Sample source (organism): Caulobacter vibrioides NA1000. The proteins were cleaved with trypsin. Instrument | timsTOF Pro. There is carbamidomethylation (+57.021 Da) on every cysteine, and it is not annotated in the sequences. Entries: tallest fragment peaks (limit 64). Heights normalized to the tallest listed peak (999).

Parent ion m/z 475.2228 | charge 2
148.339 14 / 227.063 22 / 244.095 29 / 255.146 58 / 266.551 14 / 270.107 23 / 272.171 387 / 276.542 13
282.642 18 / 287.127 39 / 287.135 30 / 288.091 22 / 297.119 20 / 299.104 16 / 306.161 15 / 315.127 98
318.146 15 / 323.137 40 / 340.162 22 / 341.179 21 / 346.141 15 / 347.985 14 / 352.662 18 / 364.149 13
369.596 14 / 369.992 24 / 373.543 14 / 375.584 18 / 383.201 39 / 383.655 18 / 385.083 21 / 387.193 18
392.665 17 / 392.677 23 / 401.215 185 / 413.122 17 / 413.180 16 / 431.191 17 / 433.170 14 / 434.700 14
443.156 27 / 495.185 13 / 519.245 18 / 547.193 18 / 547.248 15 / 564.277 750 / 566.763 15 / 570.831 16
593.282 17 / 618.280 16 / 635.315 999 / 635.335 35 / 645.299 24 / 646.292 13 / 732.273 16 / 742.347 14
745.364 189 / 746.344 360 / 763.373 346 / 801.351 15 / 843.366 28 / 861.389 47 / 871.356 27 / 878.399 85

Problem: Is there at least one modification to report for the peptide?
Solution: No reportable modification.

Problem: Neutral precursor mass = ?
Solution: The m/z less the proton mass (1.00728), all multiplied by 2, is 948.431 Da.

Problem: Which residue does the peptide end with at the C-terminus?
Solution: R (arginine).

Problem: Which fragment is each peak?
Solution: 272.171 (y2+) | 401.215 (y3+) | 564.277 (y4+) | 282.642 (y4++) | 635.315 (y5+) | 763.373 (y6+) | 878.399 (y7+) | 315.127 (b3+) | 255.146 (y2-NH3+) | 383.201 (y3-H2O+) | 547.248 (y4-NH3+) | 745.364 (y6-H2O+) | 746.344 (y6-NH3+) | 431.191 (y7-NH3++) | 297.119 (b3-H2O+) | 287.135 (a3+) | 346.141 (int(AYE-H2O)) | 364.149 (int(AYE))

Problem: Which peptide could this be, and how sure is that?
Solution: ADQAYEPR
Probability correct: 0.99

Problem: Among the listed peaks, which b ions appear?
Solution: b3.

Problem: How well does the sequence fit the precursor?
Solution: Against the calculated m/z of 475.2223, the error is +1.0 ppm.

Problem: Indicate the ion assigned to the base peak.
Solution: Ion: y5+. m/z: 635.315. Corresponds to the last 5 residues (AYEPR), charge 1+.